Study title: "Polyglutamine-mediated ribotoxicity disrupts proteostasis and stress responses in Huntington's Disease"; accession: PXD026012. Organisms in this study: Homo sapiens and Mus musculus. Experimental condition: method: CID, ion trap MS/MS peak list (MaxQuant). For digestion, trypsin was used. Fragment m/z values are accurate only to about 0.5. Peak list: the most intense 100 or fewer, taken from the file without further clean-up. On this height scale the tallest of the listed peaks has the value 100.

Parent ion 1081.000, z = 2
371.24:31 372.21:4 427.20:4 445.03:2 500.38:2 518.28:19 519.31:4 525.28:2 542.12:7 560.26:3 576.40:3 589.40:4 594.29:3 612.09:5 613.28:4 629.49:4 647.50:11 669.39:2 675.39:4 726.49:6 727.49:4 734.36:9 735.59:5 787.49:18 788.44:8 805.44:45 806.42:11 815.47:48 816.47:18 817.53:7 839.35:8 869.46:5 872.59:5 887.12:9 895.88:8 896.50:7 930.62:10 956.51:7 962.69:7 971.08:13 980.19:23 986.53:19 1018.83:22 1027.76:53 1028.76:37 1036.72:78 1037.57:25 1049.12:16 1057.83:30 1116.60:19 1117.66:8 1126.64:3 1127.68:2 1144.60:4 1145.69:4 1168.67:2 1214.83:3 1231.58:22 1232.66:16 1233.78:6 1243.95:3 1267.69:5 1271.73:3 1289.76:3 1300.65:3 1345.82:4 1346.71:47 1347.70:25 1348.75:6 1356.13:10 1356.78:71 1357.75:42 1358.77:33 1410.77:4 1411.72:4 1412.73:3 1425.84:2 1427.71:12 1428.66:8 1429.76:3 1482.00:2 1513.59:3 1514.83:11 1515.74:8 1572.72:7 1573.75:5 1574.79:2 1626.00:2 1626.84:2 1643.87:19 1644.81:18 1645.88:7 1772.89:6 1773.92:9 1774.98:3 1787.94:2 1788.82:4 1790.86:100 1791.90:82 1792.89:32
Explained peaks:
371.24  y4
372.21  y4 isotope
500.38  y5-H2O
518.28  y5
519.31  y5 isotope
576.40  b5
589.40  y6
629.49  b6-H2O
647.50  b6
734.36  b7
787.49  b8-H2O
805.44  b8
806.42  b8 isotope
815.47  y8
816.47  y8 isotope
887.12  b17-H2O++
895.88  b17++
930.62  y9
980.19  b19++
1036.72  b20++
1116.60  b11
1117.66  b11 isotope
1126.64  y11-H2O
1127.68  y11-H2O isotope
1144.60  y11
1231.58  b12
1232.66  b12 isotope
1346.71  b13
1347.70  b13 isotope
1356.78  y13
1357.75  y13 isotope
1427.71  y14
1428.66  y14 isotope
1514.83  y15
1515.74  y15 isotope
1572.72  b15
1573.75  b15 isotope
1643.87  b16
1644.81  b16 isotope
1772.89  b17-H2O
1790.86  b17
1791.90  b17 isotope
Likeliest peptide: [+57.0215]-TDKSSASAPDVDDPEAFPALA (confidence 50%); else TD[+57.0215]KSSASAPDVDDPEAFPALA (confidence 5%); else TDK[+57.0215]SSASAPDVDDPEAFPALA (confidence 5%); else anything else (confidence 40%)
Same sequence; the site is what is uncertain.
Precursor neutral mass: 2159.985 Da